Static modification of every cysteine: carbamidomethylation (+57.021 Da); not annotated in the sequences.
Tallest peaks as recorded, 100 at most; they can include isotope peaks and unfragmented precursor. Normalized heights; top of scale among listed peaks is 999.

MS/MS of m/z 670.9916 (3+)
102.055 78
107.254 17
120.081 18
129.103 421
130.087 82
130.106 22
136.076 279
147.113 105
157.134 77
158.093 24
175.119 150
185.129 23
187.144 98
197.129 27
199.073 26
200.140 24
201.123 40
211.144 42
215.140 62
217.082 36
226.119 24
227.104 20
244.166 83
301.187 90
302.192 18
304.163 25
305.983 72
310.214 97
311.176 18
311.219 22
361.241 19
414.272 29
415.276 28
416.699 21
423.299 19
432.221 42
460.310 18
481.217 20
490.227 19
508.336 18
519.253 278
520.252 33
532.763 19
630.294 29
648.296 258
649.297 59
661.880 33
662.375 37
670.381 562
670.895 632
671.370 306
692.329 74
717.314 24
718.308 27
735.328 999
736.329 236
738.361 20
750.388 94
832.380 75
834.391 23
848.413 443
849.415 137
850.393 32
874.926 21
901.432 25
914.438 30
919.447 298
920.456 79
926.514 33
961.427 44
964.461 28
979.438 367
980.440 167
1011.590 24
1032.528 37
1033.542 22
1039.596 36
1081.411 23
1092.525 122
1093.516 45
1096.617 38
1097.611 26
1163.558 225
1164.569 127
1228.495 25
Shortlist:
  KYDGLDGTELAISESQER (99%)
Calculated monoisotopic mass: 2009.9542 Da
Mass error: -0.6 ppm
Intensity explained: 58%
Cleavages seen: 11 of 17
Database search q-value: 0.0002
From protein: Phosphoribosylformylglycinamidine synthase (purL, Q18CW3)
Order taken from the database: K1-D6, G7-T8
Annotated peaks: 735.328 = y6, 848.413 = y7, 979.438 = b9, 919.447 = y8, 136.076 = imm Y, 519.253 = y4, 648.296 = y5, 736.329 = y6 iso1, 1163.558 = b11, 980.440 = b9 iso1, 175.119 = y1, 849.415 = y7 iso1, 1164.569 = b11 iso1, 1092.525 = b10, 920.456 = y8 iso1, 102.055 = imm E, 157.134 = int LA-CO, 832.380 = b8-H2O, 692.329 = b6, 649.297 = y5 iso1, 961.427 = b9-H2O, 432.221 = y3, 201.123 = int IS, 1032.528 = y9, 217.082 = int SE, 520.252 = y4 iso1, 850.393 = b8, 718.308 = y6-NH3, 199.073 = int SE-H2O, 304.163 = y2, 901.432 = y8-H2O, 717.314 = y6-H2O, 158.093 = y1-NH3, 185.129 = int LA, 416.699 = b8-H2O++, 481.217 = b9-H2O++, 490.227 = b9++

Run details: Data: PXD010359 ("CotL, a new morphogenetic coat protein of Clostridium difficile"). Biological source: Clostridioides difficile 630. Sample conditions: strain: 630; material: spores; extract: total spore proteins, urea 8 M. Digested with trypsin. Setup: Q Exactive HF, HCD.